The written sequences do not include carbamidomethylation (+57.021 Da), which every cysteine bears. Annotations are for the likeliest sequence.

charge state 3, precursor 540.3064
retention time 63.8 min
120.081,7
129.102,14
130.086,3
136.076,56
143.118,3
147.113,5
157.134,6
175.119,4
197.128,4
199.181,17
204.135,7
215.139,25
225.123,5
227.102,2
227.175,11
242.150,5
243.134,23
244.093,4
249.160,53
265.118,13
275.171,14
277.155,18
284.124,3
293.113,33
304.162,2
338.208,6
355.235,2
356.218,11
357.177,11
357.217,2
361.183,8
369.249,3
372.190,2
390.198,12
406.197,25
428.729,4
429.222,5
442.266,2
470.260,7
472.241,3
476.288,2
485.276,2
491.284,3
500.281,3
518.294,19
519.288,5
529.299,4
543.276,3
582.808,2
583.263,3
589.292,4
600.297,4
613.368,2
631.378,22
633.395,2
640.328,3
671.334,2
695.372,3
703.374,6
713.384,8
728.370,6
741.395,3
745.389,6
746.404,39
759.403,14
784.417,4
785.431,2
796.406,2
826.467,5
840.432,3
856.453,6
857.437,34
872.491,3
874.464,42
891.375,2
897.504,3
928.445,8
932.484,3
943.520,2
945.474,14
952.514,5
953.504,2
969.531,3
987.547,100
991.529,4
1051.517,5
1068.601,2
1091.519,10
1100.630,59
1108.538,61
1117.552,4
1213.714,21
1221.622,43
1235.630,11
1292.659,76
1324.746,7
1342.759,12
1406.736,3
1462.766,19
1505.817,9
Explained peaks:
129.102,y1-H2O
130.086,y1-NH3
136.076,Y immonium
147.113,y1
199.181,internal-II-CO
204.135,y2
215.139,internal-EI-CO
225.123,internal-EI-H2O
227.175,internal-II
242.150,internal-LQ
243.134,internal-EI
244.093,internal-QD
249.160,a2
265.118,internal-YE-CO
275.171,y3
277.155,b2
293.113,internal-YE
338.208,internal-EII-H2O
355.235,internal-ILQ
356.218,internal-EII
357.177,internal-LQD
372.190,y4-H2O
390.198,y4
406.197,b3
428.729,y8-H2O++
429.222,y8-NH3++
470.260,internal-ILQD
472.241,internal-DIKD
485.276,y9-H2O++
500.281,y5-H2O
518.294,y5
613.368,y6-H2O
631.378,y6
746.404,y7
856.453,y8-H2O
857.437,y8-NH3
874.464,y8
969.531,y9-H2O
987.547,y9
1100.630,y10
1213.714,y11
1324.746,y12-H2O
1342.759,y12
1505.817,y13
Leading candidate: IYEIILQDIKDAGK (high, 99%)
Calculated monoisotopic mass: 1617.8978 Da
Backbone bonds with an ion: 13 of 13
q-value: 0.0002
Species: Candida albicans
Order taken from the database: none

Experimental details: The sample comes from Candida albicans. Sample details: strain: T0; genotype: wild type; material: cells; medium: YPD; time: exponential phase (OD 1.0-1.5). The protease used was trypsin. Tandem mass spectra were obtained on Q Exactive.